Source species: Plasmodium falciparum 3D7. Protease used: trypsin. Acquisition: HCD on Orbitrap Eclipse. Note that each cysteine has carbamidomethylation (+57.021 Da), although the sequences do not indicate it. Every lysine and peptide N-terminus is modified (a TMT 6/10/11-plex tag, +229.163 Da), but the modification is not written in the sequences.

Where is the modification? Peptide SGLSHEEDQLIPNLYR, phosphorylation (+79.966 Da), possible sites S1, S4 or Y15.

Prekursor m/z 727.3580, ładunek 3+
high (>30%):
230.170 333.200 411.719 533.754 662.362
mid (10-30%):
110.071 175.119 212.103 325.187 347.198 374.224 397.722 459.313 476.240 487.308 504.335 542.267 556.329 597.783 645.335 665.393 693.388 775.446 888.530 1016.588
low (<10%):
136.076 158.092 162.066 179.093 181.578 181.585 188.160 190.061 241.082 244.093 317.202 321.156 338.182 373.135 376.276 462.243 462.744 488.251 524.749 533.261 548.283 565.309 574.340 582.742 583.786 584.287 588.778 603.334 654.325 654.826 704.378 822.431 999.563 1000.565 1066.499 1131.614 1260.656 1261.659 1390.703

Result: site S4, SGLS[Phospho]HEEDQLIPNLYR. A modification at S4 accounts for b1 at 317.202, b2 at 374.224 and b3 at 487.308, whereas one at S1 does not. Ion evidence (y5 at 662.362, y6 at 775.446 and y7 at 888.530) fits S4, not Y15.

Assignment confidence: near certain
Fragment matches: 110.071 [Imm-H]; 136.076 [Imm-Y]; 158.092 [y1-NH3]; 175.119 [y1]; 212.103 [internal PN]; 230.170 [tag ion]; 244.093 [internal DQ]; 317.202 [b1]; 321.156 [y2-NH3]; 325.187 [internal IPN]; 338.182 [y2]; 347.198 [b5-H3PO4(2+)]; 373.135 [internal EDQ]; 374.224 [b2]; 411.719 [b6-H3PO4(2+)]; 459.313 [a3]; 476.240 [b7-H3PO4(2+)]; 487.308 [b3]; 488.251 [internal PNLY]; 533.754 [b8-H3PO4(2+)]; 548.283 [y4-NH3]; 556.329 [b4-H3PO4]; 565.309 [y4]; 582.742 [b8(2+)]; 597.783 [b9-H3PO4(2+)]; 645.335 [y5-NH3]; 654.325 [b10-H3PO4(2+)]; 654.826 [b10-H3PO4(2+) 13C]; 662.362 [y5]; 693.388 [b5-H3PO4]; 775.446 [y6]; 822.431 [b6-H3PO4]; 888.530 [y7]; 999.563 [y8-NH3]; 1000.565 [y8-NH3 13C]; 1016.588 [y8]; 1066.499 [b8-H3PO4]; 1131.614 [y9]; 1260.656 [y10]; 1261.659 [y10 13C]